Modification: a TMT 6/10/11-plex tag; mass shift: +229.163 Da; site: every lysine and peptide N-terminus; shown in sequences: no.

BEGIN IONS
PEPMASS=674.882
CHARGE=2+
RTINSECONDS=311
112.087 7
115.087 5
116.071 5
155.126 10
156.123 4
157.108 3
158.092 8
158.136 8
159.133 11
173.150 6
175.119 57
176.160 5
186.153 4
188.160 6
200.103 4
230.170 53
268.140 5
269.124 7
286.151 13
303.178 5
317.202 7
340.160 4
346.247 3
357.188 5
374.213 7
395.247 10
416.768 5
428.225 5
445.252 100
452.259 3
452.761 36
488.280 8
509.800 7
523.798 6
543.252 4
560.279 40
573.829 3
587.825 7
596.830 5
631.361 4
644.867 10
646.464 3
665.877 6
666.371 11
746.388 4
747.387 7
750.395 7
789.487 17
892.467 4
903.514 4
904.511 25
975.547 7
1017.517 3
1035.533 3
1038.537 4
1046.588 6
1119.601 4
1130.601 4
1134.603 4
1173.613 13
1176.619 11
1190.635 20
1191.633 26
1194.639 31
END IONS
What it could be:
1. SKDDAAQR (confident)
Modified residues: only the fixed ones
Molecular formula: C50[13C]8H99N15[15N]2O19
Theoretical neutral mass: 1347.7512 Da
Bond coverage: 6 of 7
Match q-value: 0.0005
Protein match: Uncharacterized protein (KIW84_040763, A0A9D5AKI1)
Location: 392-399
Protein's organism: Pisum sativum
Neutral mass: 1347.749 Da
Explained peaks:
175.119 y1+
303.178 y2+
374.213 y3+
445.252 y4+
560.279 y5+
317.202 b1+
789.487 b3+
904.511 b4+
452.761 b4++
975.547 b5+
488.280 b5++
1046.588 b6+
523.798 b6++
587.825 b7++
157.108 y1-H2O+
158.092 y1-NH3+
286.151 y2-NH3+
357.188 y3-NH3+
428.225 y4-NH3+
543.252 y5-NH3+
646.464 a2+
665.877 precursor-H2O++
666.371 precursor-NH3++
200.103 int(AQ)
112.087 immonium R-NH3
230.170 whole tag

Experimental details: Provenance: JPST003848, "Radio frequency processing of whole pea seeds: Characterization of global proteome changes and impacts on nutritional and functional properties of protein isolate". This sample is of Lathyrus oleraceus subsp. oleraceus origin. The sample: material: seed protein isolate. Protein cleavage by trypsin. Instrument: Q Exactive (fragmentation by HCD).